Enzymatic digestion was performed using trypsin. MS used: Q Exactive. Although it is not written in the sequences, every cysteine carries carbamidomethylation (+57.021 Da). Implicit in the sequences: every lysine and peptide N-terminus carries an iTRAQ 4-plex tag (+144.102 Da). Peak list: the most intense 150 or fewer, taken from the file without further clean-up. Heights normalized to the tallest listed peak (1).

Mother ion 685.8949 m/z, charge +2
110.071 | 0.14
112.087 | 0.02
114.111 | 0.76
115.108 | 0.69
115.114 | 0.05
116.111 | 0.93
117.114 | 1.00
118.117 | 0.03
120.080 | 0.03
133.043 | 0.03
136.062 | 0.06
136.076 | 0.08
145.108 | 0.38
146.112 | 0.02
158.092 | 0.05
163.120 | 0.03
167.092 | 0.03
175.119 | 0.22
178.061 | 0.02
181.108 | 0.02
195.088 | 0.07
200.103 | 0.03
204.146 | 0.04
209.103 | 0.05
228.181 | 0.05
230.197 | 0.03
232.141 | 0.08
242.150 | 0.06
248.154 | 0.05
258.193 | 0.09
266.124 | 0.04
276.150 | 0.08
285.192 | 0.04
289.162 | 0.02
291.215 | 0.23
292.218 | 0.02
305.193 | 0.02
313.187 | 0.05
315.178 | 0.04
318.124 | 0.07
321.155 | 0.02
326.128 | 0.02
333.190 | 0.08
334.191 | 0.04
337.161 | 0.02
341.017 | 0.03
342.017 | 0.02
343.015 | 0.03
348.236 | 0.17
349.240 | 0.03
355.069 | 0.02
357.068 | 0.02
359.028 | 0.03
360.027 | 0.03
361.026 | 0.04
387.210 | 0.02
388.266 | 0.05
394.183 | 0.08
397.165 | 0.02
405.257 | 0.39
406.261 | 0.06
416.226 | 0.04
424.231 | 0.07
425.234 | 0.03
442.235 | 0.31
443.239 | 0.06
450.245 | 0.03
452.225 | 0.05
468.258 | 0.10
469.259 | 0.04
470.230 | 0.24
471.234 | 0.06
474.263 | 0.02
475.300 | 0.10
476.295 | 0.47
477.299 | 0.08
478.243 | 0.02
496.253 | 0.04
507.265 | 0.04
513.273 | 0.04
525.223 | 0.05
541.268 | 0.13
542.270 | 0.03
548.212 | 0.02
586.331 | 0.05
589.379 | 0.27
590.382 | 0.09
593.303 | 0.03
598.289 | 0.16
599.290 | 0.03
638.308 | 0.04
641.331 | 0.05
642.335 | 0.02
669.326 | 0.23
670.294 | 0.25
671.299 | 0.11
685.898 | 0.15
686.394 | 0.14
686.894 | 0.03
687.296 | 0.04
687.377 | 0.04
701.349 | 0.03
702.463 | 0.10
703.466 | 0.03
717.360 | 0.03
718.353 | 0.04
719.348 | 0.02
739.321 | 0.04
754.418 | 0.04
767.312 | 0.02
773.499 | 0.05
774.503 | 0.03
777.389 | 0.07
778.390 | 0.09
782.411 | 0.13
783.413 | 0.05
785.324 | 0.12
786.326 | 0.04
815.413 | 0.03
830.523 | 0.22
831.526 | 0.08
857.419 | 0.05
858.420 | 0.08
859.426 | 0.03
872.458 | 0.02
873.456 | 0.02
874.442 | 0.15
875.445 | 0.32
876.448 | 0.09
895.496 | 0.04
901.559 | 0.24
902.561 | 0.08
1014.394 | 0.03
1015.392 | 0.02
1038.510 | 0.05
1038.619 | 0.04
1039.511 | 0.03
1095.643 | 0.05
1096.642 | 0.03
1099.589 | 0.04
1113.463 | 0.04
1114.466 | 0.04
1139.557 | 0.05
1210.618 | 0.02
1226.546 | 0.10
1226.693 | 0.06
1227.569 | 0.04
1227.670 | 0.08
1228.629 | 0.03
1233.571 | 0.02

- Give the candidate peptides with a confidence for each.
  MGHAGAIIAGGK (prob. 0.99)

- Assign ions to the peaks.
  110.07 Imm-H, 114.11 reporter ion, 115.11 reporter ion, 115.11 reporter ion, 116.11 reporter ion, 117.11 reporter ion, 118.12 reporter ion isotope, 145.11 cleaved tag, 146.11 cleaved tag isotope, 167.09 GH-CO internal, 181.11 HA-CO internal, 195.09 GH internal, 200.10 AGA internal, 209.10 HA internal, 242.15 GAI internal, 248.15 a1, 266.12 GHA internal, 276.15 b1, 291.22 y1, 292.22 y1 isotope, 313.19 AGAI internal, 337.16 HAGA internal, 348.24 y2, 349.24 y2 isotope, 405.26 y3, 406.26 y3 isotope, 442.24 a3, 443.24 a3 isotope, 470.23 b3, 471.23 b3 isotope, 476.30 y4, 477.30 y4 isotope, 513.27 a4, 541.27 b4, 542.27 b4 isotope, 589.38 y5, 590.38 y5 isotope, 598.29 b5, 599.29 b5 isotope, 641.33 a6, 642.34 a6 isotope, 669.33 b6, 685.90 prec²⁺, 686.39 prec²⁺ isotope, 686.89 prec²⁺ 2nd isotope, 702.46 y6, 703.47 y6 isotope, 754.42 a7, 773.50 y7, 774.50 y7 isotope, 782.41 b7, 783.41 b7 isotope, 830.52 y8, 831.53 y8 isotope, 895.50 b8, 901.56 y9, 902.56 y9 isotope, 1038.62 y10, 1095.64 y11, 1096.64 y11 isotope